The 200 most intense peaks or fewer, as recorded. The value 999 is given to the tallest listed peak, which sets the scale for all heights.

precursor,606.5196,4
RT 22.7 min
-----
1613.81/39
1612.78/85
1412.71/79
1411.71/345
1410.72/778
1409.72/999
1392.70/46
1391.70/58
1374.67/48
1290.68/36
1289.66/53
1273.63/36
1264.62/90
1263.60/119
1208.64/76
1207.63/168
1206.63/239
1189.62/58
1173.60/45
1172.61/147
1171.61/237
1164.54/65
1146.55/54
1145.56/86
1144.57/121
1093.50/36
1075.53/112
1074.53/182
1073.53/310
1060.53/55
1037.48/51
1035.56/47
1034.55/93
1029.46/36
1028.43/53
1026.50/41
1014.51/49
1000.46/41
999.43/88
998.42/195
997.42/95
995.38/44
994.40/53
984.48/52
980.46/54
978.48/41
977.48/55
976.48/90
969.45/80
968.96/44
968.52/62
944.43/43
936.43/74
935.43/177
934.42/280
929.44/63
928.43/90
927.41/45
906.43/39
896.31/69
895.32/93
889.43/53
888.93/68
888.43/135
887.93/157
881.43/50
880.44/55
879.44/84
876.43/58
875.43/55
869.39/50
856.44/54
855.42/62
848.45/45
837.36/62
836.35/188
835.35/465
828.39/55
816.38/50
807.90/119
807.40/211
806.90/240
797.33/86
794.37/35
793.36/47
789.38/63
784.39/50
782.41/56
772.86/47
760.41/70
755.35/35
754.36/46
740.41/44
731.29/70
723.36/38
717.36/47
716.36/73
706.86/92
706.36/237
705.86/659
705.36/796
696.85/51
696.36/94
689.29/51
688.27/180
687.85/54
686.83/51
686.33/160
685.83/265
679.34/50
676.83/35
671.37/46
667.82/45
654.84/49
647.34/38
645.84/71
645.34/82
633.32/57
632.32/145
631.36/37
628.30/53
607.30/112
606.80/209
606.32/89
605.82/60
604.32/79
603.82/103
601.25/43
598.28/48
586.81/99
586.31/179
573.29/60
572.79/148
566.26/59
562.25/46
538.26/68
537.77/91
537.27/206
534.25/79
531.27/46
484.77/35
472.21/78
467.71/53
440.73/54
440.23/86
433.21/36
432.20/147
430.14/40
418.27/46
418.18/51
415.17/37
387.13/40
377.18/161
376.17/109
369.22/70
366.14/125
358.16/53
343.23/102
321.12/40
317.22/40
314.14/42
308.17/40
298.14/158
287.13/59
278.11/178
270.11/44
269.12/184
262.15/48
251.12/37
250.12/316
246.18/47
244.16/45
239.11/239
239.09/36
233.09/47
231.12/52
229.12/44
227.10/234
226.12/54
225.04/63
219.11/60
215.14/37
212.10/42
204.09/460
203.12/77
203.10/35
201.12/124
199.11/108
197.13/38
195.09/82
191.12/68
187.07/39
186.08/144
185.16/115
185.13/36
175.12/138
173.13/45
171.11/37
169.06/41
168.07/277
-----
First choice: THHWN(+1216.42)ITAVK
Conf.: good
Also possible: none in contention
Mods: an N-glycan of composition HexNAc2Hex5 on N5; Formula: C101H159N19O49; Calculated monoisotopic mass: 2422.0534 Da; Backbone bonds with an ion: 4 of 9; Observed mass: 2422.049 Da; Order not shown by the fragments: T1-H2, W4-I6, T7-V9
Assignments: 968.52 [y8], 239.11 [b2], 376.17 [b3], 789.38 [b6], 1060.53 [b9], 201.12 [y4-NH3^2], 358.16 [b3-H2O], 168.07 [HexNAc-2H2O oxonium], 186.08 [HexNAc-H2O oxonium], 204.09 [HexNAc oxonium], 366.14 [HexHexNAc oxonium], 538.26 [Y2^3], 603.82 [Y0^2], 705.36 [Y1^2], 806.90 [Y2^2], 887.93 [Y3^2], 1206.63 [Y0], 1409.72 [Y1], 1612.78 [Y2], 604.32 [Y0^2 M+1], 705.86 [Y1^2 M+1], 706.36 [Y1^2 M+2], 706.86 [Y1^2 M+3], 807.40 [Y2^2 M+1], 807.90 [Y2^2 M+2], 888.43 [Y3^2 M+1], 888.93 [Y3^2 M+2], 889.43 [Y3^2 M+3], 1207.63 [Y0 M+1], 1208.64 [Y0 M+2], 1410.72 [Y1 M+1], 1411.71 [Y1 M+2], 1412.71 [Y1 M+3]

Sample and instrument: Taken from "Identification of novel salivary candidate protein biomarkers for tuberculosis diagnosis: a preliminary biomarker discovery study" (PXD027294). The sample was sourced from Homo sapiens. For digestion, trypsin was used. The measurements used Q Exactive as the mass spectrometer and HCD for fragmentation.